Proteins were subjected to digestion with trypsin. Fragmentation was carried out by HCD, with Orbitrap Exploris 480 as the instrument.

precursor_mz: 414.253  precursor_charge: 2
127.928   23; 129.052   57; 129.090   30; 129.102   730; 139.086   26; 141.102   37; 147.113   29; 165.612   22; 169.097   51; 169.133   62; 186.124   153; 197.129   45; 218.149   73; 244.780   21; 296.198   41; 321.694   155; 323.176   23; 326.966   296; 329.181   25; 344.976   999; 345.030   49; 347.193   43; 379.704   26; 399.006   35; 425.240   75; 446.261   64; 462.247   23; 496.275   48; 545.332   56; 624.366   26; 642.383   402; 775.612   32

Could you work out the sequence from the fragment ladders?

Precursor neutral mass is 826.491 Da (m/z 414.253, charge state 2+).

Start at 19.018 (water plus a proton) and follow the y series from the C-terminus:
y1 147.113: +128.095 = K
y2 218.149: +71.036 = A
y3 347.193: +129.044 = E
y4 446.261: +99.068 = V
y5 545.332: +99.071 = V
y6 642.383: +97.051 = P
Mass difference, last y ion to MH+: 185.12 = possibly G + K

What the steps support is (185.12 Da)PVVEAK; they leave the rest open.

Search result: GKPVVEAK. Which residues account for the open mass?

The gap of 185.12 is GK, calculated 185.116.
Its calculated mass is 826.491 Da, and the precursor gives 826.491.

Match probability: 99%
Peak annotations: 129.102 = y1-H2O, 147.113 = y1, 169.097 = b2-NH3, 186.124 = b2, 218.149 = y2, 296.198 = int PVV, 321.694 = y6++, 329.181 = y3-H2O, 347.193 = y3, 425.240 = int PVVE, 446.261 = y4, 496.275 = int PVVEA, 545.332 = y5, 624.366 = y6-H2O, 642.383 = y6